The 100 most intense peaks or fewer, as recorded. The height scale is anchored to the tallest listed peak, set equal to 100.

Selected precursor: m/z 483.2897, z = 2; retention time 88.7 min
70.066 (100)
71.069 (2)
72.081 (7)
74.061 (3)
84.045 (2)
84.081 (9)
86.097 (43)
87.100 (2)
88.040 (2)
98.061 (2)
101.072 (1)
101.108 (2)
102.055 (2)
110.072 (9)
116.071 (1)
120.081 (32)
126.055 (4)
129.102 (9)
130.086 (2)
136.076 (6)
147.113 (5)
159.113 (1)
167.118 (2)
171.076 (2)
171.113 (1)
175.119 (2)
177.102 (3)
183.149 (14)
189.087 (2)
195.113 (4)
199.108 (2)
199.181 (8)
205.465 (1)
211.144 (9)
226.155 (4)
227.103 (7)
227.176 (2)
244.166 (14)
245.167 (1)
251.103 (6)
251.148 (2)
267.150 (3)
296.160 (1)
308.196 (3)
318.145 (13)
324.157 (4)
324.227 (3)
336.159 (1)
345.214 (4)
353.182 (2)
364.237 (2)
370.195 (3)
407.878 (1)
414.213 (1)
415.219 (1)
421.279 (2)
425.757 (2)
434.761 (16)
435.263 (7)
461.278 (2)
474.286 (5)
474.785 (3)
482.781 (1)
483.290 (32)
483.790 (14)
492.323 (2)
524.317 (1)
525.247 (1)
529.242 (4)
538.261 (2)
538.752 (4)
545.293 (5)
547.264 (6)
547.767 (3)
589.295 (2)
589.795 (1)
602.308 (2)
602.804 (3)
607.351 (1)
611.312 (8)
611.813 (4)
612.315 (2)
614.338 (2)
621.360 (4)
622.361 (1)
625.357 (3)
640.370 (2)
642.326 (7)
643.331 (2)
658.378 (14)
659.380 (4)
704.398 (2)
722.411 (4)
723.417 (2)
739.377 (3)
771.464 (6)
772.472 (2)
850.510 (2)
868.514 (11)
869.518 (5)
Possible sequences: {"PPILAETPK": "confident"}
Theoretical neutral mass: 964.5593 Da | Intensity explained: 69% | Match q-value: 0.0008 | Precursor neutral mass: 964.565 Da | Specificity: one end was not made by the enzyme | Residues the ladder does not order: none
Ions assigned: [(70.066, "Imm-P"), (71.069, "Imm-P iso1"), (74.061, "Imm-T"), (84.045, "Imm-E-H2O"), (84.081, "Imm-K-NH3"), (86.097, "Imm-L/I"), (87.100, "Imm-L/I iso1"), (101.108, "Imm-K"), (102.055, "Imm-E"), (129.102, "y1-H2O+"), (130.086, "y1-NH3+"), (147.113, "y1+"), (167.118, "a2+"), (171.113, "internal TP-CO"), (177.102, "b2-H2O+"), (183.149, "internal PI-CO"), (195.113, "b2+"), (199.108, "internal TP"), (199.181, "internal IL-CO"), (211.144, "internal PI"), (226.155, "y2-H2O+"), (227.176, "internal IL"), (244.166, "y2+"), (245.167, "y2+ iso1"), (308.196, "b3+"), (324.227, "internal PIL"), (345.214, "y3+"), (415.219, "internal LAET"), (421.279, "b4+"), (425.757, "y8-H2O++"), (434.761, "y8++"), (435.263, "y8++ iso1"), (474.286, "p-H2O++"), (474.785, "p-H2O++ iso1"), (483.290, "p++"), (483.790, "p++ iso1"), (492.323, "b5+"), (545.293, "y5+"), (621.360, "b6+"), (622.361, "b6+ iso1"), (625.357, "internal PILAET"), (640.370, "y6-H2O+"), (658.378, "y6+"), (659.380, "y6+ iso1"), (704.398, "b7-H2O+"), (722.411, "b7+"), (723.417, "b7+ iso1"), (771.464, "y7+"), (772.472, "y7+ iso1"), (850.510, "y8-H2O+"), (868.514, "y8+"), (869.518, "y8+ iso1")]

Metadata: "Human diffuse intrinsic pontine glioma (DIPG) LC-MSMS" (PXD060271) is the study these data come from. Organism of origin: Homo sapiens. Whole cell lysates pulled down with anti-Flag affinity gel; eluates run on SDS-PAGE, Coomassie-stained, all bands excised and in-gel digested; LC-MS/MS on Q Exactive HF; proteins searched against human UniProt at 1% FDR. The proteins had been digested by trypsin. Recorded with HCD fragmentation (instrument: Q Exactive HF).